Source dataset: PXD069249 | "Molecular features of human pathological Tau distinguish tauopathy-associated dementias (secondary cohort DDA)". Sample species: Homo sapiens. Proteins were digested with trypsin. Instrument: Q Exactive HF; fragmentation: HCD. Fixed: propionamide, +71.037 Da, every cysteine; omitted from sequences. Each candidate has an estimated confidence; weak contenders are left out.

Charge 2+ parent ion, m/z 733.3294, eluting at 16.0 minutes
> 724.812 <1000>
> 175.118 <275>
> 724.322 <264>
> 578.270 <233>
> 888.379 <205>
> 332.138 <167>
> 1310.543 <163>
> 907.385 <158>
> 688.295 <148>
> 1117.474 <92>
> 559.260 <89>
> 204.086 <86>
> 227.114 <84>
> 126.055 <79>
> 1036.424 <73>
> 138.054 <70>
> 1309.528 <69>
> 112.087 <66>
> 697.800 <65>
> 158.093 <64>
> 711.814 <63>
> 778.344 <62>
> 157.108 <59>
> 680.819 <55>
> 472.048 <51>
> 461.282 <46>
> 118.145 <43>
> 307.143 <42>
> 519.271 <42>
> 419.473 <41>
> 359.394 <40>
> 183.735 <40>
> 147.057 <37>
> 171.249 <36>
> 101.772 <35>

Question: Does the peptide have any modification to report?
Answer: Negative.

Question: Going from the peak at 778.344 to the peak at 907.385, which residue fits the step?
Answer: The two peaks differ by 129.041; this matches glutamate (E), residue mass 129.043.

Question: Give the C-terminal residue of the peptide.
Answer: Arginine (R)

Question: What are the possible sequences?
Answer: RSWEEAETQCR [0.99]

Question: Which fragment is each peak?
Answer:
mz,ion
175.12,y1
578.27,y4
778.34,y6
907.39,y7
1036.42,y8
1309.53,y10
559.26,b4
688.30,b5
888.38,b7
1117.47,b9
157.11,y1-H2O
158.09,y1-NH3
332.14,y2-NH3
227.11,b2-NH3
724.32,prec-H2O 2+
724.81,prec-NH3 2+
112.09,immonium R-NH3

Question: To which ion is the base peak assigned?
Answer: m/z 724.812 is labelled prec-NH3 2+, which refers to the whole peptide after loss of ammonia.